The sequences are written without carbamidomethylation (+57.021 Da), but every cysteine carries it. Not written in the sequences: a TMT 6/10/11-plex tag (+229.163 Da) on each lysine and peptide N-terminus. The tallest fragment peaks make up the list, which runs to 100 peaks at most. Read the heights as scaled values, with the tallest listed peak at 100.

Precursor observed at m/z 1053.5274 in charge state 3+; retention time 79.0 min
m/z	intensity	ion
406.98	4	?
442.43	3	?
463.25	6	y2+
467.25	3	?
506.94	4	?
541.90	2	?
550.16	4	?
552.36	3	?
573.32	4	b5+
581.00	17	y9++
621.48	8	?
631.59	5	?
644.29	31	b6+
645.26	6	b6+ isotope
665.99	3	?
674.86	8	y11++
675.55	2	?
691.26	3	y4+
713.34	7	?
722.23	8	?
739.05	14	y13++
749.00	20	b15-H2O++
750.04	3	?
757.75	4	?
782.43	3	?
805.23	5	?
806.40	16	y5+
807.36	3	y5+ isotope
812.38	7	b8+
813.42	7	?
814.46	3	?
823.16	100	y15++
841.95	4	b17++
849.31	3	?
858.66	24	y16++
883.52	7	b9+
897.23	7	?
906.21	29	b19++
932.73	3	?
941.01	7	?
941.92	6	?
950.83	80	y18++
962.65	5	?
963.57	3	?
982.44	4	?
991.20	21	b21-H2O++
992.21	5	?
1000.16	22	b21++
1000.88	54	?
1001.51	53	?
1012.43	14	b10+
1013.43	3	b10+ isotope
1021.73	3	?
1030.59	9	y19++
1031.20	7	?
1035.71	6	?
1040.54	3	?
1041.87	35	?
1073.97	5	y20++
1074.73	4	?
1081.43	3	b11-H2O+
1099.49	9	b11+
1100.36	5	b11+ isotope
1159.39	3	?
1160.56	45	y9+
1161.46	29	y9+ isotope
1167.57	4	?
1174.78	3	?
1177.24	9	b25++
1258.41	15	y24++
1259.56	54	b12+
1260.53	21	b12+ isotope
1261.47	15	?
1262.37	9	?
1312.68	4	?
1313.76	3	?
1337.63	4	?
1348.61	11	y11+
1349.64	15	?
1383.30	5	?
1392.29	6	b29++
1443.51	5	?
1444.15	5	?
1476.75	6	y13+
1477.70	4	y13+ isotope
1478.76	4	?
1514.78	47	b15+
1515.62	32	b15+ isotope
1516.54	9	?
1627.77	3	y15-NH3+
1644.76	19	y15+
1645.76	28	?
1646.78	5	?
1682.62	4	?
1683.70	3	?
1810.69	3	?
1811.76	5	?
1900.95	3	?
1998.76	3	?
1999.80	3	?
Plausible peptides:
1. AAGGSAPAAESCPSAPAGASTPTGVDDLSK (0.99)
Mods: only the fixed ones | Calculated mass: 3157.5603 Da | Mass error: +0.0 ppm | Bonds covered: 16 of 29 | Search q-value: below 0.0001 | Species: Mus musculus | Precursor neutral mass: 3157.560 Da

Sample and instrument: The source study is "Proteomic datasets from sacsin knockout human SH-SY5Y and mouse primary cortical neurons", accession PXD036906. The sample comes from Mus musculus. Protease for the digest: trypsin. The experiment used CID for fragmentation. Fragment m/z values are accurate only to about 0.5.